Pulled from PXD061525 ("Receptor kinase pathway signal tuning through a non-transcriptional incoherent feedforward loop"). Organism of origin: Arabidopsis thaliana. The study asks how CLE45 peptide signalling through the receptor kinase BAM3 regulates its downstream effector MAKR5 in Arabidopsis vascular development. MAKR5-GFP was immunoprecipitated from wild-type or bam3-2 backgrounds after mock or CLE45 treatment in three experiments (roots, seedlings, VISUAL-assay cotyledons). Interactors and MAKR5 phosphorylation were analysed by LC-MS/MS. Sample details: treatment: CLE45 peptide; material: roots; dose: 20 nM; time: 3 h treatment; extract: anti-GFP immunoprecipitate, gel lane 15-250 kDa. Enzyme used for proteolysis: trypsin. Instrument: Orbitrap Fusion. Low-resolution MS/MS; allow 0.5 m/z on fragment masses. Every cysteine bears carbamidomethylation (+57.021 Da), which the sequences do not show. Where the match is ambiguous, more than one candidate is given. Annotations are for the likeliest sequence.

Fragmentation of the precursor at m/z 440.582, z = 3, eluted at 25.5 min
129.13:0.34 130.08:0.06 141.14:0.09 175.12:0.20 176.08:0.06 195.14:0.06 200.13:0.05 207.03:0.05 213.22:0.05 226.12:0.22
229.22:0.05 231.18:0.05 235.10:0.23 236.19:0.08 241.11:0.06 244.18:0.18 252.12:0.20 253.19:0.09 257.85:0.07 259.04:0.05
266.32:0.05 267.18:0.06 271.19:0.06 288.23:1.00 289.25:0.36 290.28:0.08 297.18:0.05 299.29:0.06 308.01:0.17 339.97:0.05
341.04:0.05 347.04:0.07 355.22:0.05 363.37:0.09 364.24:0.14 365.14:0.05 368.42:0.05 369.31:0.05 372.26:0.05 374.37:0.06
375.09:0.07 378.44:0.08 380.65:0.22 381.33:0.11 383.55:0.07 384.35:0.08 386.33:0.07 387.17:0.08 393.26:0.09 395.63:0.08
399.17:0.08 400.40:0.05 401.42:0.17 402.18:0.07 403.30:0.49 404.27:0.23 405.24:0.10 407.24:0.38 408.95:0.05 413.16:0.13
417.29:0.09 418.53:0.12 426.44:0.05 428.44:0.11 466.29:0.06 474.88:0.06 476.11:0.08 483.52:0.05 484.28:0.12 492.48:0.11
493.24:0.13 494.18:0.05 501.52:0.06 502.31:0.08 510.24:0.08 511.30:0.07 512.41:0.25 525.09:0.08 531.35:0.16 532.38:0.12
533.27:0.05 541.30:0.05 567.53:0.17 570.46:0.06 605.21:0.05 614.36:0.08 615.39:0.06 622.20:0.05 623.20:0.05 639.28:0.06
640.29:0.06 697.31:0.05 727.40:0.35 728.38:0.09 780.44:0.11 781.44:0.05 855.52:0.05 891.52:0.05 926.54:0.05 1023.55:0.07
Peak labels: 288.23 [b6-H2O++]; 727.40 [y6+]; 129.13 [y1-H2O+]; 512.41 [y9++]; 226.12 [y2-H2O+]; 244.18 [y2+]; 567.53 [y10-H2O++]; 364.24 [y6++]; 484.28 [y4-H2O+]; 428.44 [y7++]; 728.38 [y6+ isotope]; 417.29 [y11+++]; 141.14 [a2+]; 502.31 [y4+]; 1023.55 [y9+]; 855.52 [y7+]; 926.54 [y8+]
Assignment: APQPAKPKEEPK [98%]
Chemical formula: C59H98N16O18
Calculated monoisotopic mass: 1318.7245 Da
Matched intensity: 31%
Bond coverage: 7 of 11
Observed mass: 1318.724 Da
Residues the ladder does not order: P2-Q3, P7-K8, P11-K12